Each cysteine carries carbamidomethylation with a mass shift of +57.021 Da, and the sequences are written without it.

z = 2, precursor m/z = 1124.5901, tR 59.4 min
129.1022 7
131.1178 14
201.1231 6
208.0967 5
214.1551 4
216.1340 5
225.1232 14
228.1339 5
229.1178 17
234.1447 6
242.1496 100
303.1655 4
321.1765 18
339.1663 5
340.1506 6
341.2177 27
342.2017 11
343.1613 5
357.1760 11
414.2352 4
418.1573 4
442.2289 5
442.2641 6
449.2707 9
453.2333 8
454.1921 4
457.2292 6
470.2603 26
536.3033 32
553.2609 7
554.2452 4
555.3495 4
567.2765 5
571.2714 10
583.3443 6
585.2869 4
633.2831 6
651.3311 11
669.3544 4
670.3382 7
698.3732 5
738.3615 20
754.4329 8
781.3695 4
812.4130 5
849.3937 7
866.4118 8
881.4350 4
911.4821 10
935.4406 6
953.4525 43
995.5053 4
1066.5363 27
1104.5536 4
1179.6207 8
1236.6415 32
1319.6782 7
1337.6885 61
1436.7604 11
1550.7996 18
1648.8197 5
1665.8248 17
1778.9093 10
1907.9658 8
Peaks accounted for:
- y1-H2O, 129.1022
- int VT, 201.1231
- a2, 214.1551
- y2-H2O, 216.1340
- b2-NH3, 225.1232
- int QV, 228.1339
- int VE, 229.1178
- y2, 234.1447
- b2, 242.1496
- y3-H2O, 303.1655
- y3, 321.1765
- int QVE-H2O, 339.1663
- b3, 341.2177
- int VEL, 342.2017
- int LDN, 343.1613
- int QVE, 357.1760
- int SQSD, 418.1573
- int LDNV, 442.2289
- a4, 442.2641
- y4, 449.2707
- b4-NH3, 453.2333
- int VELD, 457.2292
- b4, 470.2603
- y5, 536.3033
- a5, 555.3495
- b5, 583.3443
- y6, 651.3311
- y13++, 669.3544
- b6, 698.3732
- y7, 738.3615
- b7, 812.4130
- y8-NH3, 849.3937
- b8, 911.4821
- y9-H2O, 935.4406
- y9, 953.4525
- b9-NH3, 995.5053
- y10, 1066.5363
- y11, 1179.6207
- y12, 1236.6415
- y13-H2O, 1319.6782
- y13, 1337.6885
- y14, 1436.7604
- y15, 1550.7996
- y16, 1665.8248
- y17, 1778.9093
- y18, 1907.9658
Top candidate: LQVELDNVTGLLSQSDSKSSK (prob. 0.99)
Molecular formula: C94H162N26O37; Monoisotopic mass: 2247.1594 Da; Precursor error: +2.8 ppm; Bonds covered: 17 of 20; Organism: Homo sapiens; Order taken from the database: L1-Q2, S13-Q14, S20-K21

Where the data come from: The sample derives from Homo sapiens. Proteins were cut into peptides with trypsin. Spectra were acquired by HCD fragmentation.